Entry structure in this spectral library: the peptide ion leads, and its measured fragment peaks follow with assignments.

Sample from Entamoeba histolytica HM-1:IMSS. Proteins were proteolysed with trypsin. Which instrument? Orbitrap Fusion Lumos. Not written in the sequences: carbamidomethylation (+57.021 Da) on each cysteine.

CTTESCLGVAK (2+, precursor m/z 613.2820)
> 1065.519 25 = y10+
> 1006.495 8
> 993.446 11
> 964.475 100 = y9+
> 940.524 10
> 904.484 14
> 863.429 43 = y8+
> 859.427 7
> 845.418 12 = y8-H2O+
> 823.479 8
> 734.386 69 = y7+
> 647.356 17 = y6+
> 630.254 9
> 597.384 10
> 595.769 10
> 581.815 12
> 549.328 9
> 549.279 40
> 517.243 9
> 515.253 7
> 487.324 21 = y5+
> 469.755 7
> 430.212 7 = int(CLGV)
> 420.993 7
> 412.243 23
> 403.238 11
> 374.240 39 = y4+
> 358.068 34
> 357.068 32
> 356.070 24
> 355.070 17
> 345.122 32 = b3-H2O+
> 327.111 7
> 317.218 13 = y3+
> 300.202 24
> 262.086 42 = b2+
> 244.213 31
> 244.165 9 = y5++
> 244.075 20 = b2-H2O+
> 234.145 18
> 234.091 76 = a2+
> 231.098 7 = int(TE)
> 218.150 54 = y2+
> 217.064 10
> 216.080 8
> 215.139 15
> 214.119 9
> 203.103 13 = int(TT)
> 200.140 8 = y2-H2O+
> 199.108 7
> 197.129 11
> 193.097 15
> 189.069 37
> 185.092 15 = int(TT-H2O)
> 175.119 15
> 171.076 48
> 161.038 13
> 153.066 8
> 147.113 41 = y1+
> 143.082 15
> 136.076 19
> 133.043 63 = a1+
> 130.086 21 = y1-NH3+
> 129.102 69 = y1-H2O+
Chance of being right: 0.99

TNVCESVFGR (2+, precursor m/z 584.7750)
> 1078.462 12
> 1054.570 6
> 963.434 4
> 953.449 52 = y8+
> 922.470 9
> 921.473 8
> 857.471 9
> 854.381 100 = y7+
> 850.433 5
> 837.358 5 = y7-NH3+
> 836.371 4 = y7-H2O+
> 781.456 47
> 703.398 7
> 694.351 49 = y6+
> 682.388 30
> 676.340 6 = y6-H2O+
> 590.314 7
> 569.304 18
> 565.309 39 = y5+
> 527.789 4
> 498.267 23
> 486.274 13
> 481.241 5
> 478.278 10 = y4+
> 458.170 5 = b4-NH3+
> 428.287 9
> 427.695 3 = y7++
> 387.206 17
> 379.209 16 = y3+
> 367.161 4
> 362.182 5 = y3-NH3+
> 345.195 5
> 315.166 21 = b3+
> 302.117 16
> 300.203 15
> 298.139 7 = b3-NH3+
> 297.156 3 = b3-H2O+
> 290.080 4 = int(CE)
> 270.145 10
> 260.107 5 = int(VC)
> 247.144 8 = int(VF)
> 244.213 31
> 232.141 10 = y2+
> 229.101 37
> 219.149 17 = int(VF-CO)
> 216.098 97 = b2+
> 214.119 3 = int(NV)
> 201.124 4
> 199.071 9 = b2-NH3+
> 198.087 5 = b2-H2O+
> 188.103 8 = a2+
> 187.144 3
> 186.123 9 = int(NV-CO)
> 181.061 5
> 175.119 19 = y1+
> 172.071 6
> 171.076 8
> 147.113 11
> 143.118 5
> 136.076 16
> 133.043 8 = C(cam) immonium
> 130.086 6
> 129.102 19
> 129.066 15
Chance of being right: 0.99

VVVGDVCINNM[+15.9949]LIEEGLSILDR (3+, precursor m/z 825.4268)
> 1632.828 4 = y14+
> 1330.648 5 = b12+
> 1282.645 3
> 1257.704 18 = y11+
> 1217.566 13 = b11+
> 1200.538 3 = b11-NH3+
> 1144.619 45 = y10+
> 1132.513 4
> 1070.529 13 = b10+
> 1053.504 3 = b10-NH3+
> 1031.535 100 = y9+
> 1019.426 14
> 1013.525 14 = y9-H2O+
> 1002.400 3
> 956.493 4 = b9+
> 920.359 9
> 902.493 41 = y8+
> 884.482 5 = y8-H2O+
> 872.391 7
> 842.443 8 = b8+
> 773.451 52 = y7+
> 729.359 7 = b7+
> 716.429 12 = y6+
> 649.242 6
> 644.306 4
> 632.216 3
> 609.286 19
> 603.346 39 = y5+
> 602.297 3
> 569.329 8 = b6+
> 545.240 3
> 541.333 3 = a6+
> 535.768 9
> 531.224 3
> 516.314 12 = y4+
> 510.217 14
> 502.208 3 = int(CINN)
> 489.213 6 = int(INNM[+15.9949])
> 470.261 13 = b5+
> 452.250 3 = b5-H2O+
> 436.701 3
> 432.154 3 = int(GDVC)
> 403.230 16 = y3+
> 376.129 7 = int(NNM[+15.9949])
> 371.192 8 = int(VVGD)
> 343.198 4
> 316.114 4 = int(EEG)
> 300.202 3
> 298.212 8 = b3+
> 290.146 10 = y2+
> 272.124 8 = int(VGD)
> 262.085 5 = int(NM[+15.9949])
> 253.191 3
> 244.213 5
> 243.134 6 = int(IE)
> 241.082 4
> 229.093 4 = int(NN)
> 215.139 4 = int(IE-CO)
> 201.123 3 = int(LS)
> 199.181 4
> 199.144 56 = b2+
> 175.119 34 = y1+
> 173.128 4 = int(LS-CO)
> 171.149 52 = a2+
Chance of being right: 0.99

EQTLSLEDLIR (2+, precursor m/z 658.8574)
> 1170.637 3 = y10-NH3+
> 1059.603 55 = y9+
> 1041.589 3 = y9-H2O+
> 958.555 31 = y8+
> 955.555 4
> 858.505 3
> 845.472 100 = y7+
> 827.461 4 = y7-H2O+
> 758.440 29 = y6+
> 745.415 2
> 645.357 25 = y5+
> 627.344 2 = y5-H2O+
> 585.331 4 = y10-H2O++
> 574.246 2
> 541.263 3 = b5-H2O+
> 523.252 4
> 516.315 13 = y4+
> 501.266 2
> 454.230 4 = b4-H2O+
> 445.194 2 = int(SLED)
> 436.218 4
> 426.234 3
> 409.209 2
> 408.224 10
> 401.287 14 = y3+
> 391.198 4
> 359.157 7 = b3+
> 358.161 2 = int(LED)
> 341.146 37 = b3-H2O+
> 339.203 3
> 324.119 6
> 323.135 16
> 313.151 3
> 302.171 3 = int(TLS)
> 300.203 5
> 297.119 2
> 295.140 5
> 291.130 2
> 288.203 4 = y2+
> 284.161 3 = int(TLS-H2O)
> 273.120 4
> 258.109 14 = b2+
> 249.159 2
> 246.127 4
> 244.213 8
> 241.082 6 = b2-NH3+
> 240.098 31 = b2-H2O+
> 230.113 2 = a2+
> 223.072 4
> 222.088 2
> 215.139 5 = int(TL)
> 213.087 2
> 212.103 6
> 211.145 5
> 201.123 5 = int(LS)
> 197.129 4 = int(TL-H2O)
> 195.076 3
> 187.144 12 = int(TL-CO)
> 183.149 7
> 175.119 17 = y1+
> 173.128 5 = int(LS-CO)
> 159.092 2
> 147.113 5
> 147.076 9
Chance of being right: 0.99